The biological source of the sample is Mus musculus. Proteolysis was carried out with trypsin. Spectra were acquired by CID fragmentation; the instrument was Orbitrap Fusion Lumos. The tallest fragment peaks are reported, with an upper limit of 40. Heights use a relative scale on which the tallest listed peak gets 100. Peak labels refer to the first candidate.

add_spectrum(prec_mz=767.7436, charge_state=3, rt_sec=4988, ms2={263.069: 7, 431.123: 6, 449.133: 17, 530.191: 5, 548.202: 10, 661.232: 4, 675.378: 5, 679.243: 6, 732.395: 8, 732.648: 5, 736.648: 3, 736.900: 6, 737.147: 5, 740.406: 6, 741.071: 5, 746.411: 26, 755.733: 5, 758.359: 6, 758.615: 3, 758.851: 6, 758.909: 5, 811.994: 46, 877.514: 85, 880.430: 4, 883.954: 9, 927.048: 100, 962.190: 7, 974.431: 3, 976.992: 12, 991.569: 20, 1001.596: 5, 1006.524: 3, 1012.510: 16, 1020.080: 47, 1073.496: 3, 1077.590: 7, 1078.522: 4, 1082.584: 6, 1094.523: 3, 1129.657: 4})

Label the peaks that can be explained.
1001.60: y9+; 1129.66: y10+ +Q; 811.99: y15++; 877.51: y16++ +M; 927.05: y17++ +V; 991.57: y18++ +E; 1020.08: y19++ +G; 1077.59: y20++ +D; 263.07: b2+ +M[+15.9949]D; 449.13: b4+ +GE; 548.20: b5+ +V; 679.24: b6+ +M; 974.43: b9+ +PVV; 1073.50: b10+ +V; 431.12: b4-H2O+; 530.19: b5-H2O+; 661.23: b6-H2O+; 746.41: parent-CH4SO+++

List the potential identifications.
M[+15.9949]DGEVMPVVVVQNATVLDLKK
Confidence: 99%

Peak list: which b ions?
b2, b4, b5, b6, b9 and b10.

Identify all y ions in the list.
y9, y10, y15, y16, y17, y18, y19 and y20.

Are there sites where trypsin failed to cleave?
1 left uncut: after K20.

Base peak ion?
Identity of m/z 927.048: y17++ - the last 17 residues (VMPVVVVQNATVLDLKK), charge 2+.